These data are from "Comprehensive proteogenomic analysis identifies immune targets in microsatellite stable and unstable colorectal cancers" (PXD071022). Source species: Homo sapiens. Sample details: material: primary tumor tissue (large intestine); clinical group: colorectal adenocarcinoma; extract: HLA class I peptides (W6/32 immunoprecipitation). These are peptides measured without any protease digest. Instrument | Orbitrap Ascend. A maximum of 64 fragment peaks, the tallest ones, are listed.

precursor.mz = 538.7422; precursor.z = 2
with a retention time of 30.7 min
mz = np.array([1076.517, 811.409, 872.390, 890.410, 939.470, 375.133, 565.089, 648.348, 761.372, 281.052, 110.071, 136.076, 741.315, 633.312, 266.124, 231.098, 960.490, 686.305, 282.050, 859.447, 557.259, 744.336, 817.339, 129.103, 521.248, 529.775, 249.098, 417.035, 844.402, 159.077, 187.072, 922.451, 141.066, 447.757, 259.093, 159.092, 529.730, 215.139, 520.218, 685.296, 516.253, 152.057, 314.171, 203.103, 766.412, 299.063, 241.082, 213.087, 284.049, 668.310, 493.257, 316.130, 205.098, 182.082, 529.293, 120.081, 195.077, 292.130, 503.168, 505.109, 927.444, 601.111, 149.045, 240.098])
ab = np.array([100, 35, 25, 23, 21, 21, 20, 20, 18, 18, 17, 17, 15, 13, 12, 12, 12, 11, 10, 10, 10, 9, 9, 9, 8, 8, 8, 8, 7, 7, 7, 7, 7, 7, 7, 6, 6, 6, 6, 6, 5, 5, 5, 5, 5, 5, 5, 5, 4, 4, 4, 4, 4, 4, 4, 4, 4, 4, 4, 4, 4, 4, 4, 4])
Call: GEEQSRGQW (confidence 0.99)
Monoisotopic mass: 1075.4683 Da | Mass error: +1.4 ppm | Matched intensity: 17% | Cleavages seen: 5 of 8 | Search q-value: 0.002 | Source protein: Splicing factor Cactin (CACTIN, Q8WUQ7) | Residues: 91-99 | Protein's organism: Homo sapiens | Order not shown by the fragments: G1-E2, S5-G7
What each peak is: a2 at 159.077 | imm. W at 159.092 | b2 at 187.072 | y1 at 205.098 | y2-NH3 at 316.130 | y5 at 633.312 | b7 at 744.336 | y6 at 761.372 | b8 at 872.390 | y7 at 890.410